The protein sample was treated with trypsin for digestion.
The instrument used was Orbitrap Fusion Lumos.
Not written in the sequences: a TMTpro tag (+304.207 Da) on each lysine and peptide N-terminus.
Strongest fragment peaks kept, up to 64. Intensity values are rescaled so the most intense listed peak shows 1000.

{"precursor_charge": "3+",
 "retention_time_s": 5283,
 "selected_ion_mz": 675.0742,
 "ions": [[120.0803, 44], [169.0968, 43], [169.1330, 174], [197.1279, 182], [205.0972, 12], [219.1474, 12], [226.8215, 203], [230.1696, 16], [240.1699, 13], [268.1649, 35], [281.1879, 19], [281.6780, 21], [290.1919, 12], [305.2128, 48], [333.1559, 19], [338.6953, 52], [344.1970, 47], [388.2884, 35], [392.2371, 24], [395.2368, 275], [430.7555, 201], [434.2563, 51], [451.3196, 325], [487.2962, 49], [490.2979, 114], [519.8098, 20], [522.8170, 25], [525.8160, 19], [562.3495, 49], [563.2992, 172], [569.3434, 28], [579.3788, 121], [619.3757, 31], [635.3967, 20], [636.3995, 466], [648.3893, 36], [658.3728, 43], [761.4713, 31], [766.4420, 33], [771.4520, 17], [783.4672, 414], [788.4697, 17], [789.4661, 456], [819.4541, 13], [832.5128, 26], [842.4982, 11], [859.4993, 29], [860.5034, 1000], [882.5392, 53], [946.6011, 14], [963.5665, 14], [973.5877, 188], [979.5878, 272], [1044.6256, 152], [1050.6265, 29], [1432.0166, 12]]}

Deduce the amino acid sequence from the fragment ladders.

Precursor neutral mass is 2022.201 Da (m/z 675.0742, charge state 3+).

y ions in order from the C-terminus, measured from water plus a proton (19.018):
y1 451.3196: +432.3018 = K(+304.21)
y2 579.3788: +128.0592 = Q
y3 636.3995: +57.0207 = G
y4 783.4672: +147.0677 = F
y5 882.5392: +99.0720 = V
y6 979.5878: +97.0486 = P
y7 1050.6265: +71.0387 = A
Last y ion to whole peptide (MH+): 972.58 = residues left unassigned

The b-ion series, read from the N-terminus, with a start of 1.007 (one proton):
b1 434.2563: +433.2490 = E with the terminal +304.21
b2 563.2992: +129.0429 = E
b4 789.4661: +226.1669 = tentatively L/I + L/I
b5 860.5034: +71.0373 = A
b6 973.5877: +113.0843 = L/I
b7 1044.6256: +71.0379 = A

Partial sequence: EE<gap 226.1669>ALAPVFGQK. I and L are not distinguished.

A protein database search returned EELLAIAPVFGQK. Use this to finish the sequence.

LL weighs 226.168, for the gap of 226.1669.
The peptide's calculated mass is 2022.201 Da.

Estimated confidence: very strong, 99%
Assignments: Imm-F = 120.0803 | int AP = 169.0968 | int PV-CO = 169.1330 | int PV = 197.1279 | int FG = 205.0972 | int APV = 268.1649 | y2-NH3++ = 281.6780 | y2++ = 290.1919 | cleaved tag = 305.2128 | int FGQ = 333.1559 | int PVF = 344.1970 | y4++ = 392.2371 | b1+ = 434.2563 | y1+ = 451.3196 | y6++ = 490.2979 | y7++ = 525.8160 | y2-NH3+ = 562.3495 | b2+ = 563.2992 | y2+ = 579.3788 | y3-NH3+ = 619.3757 | y3+ = 636.3995 | a3+ = 648.3893 | b3-H2O+ = 658.3728 | a4+ = 761.4713 | y4-NH3+ = 766.4420 | b4-H2O+ = 771.4520 | y4+ = 783.4672 | b4+ = 789.4661 | a5+ = 832.5128 | b5-H2O+ = 842.4982 | b5+ = 860.5034 | y5+ = 882.5392 | b6+ = 973.5877 | y6+ = 979.5878 | b7+ = 1044.6256 | y7+ = 1050.6265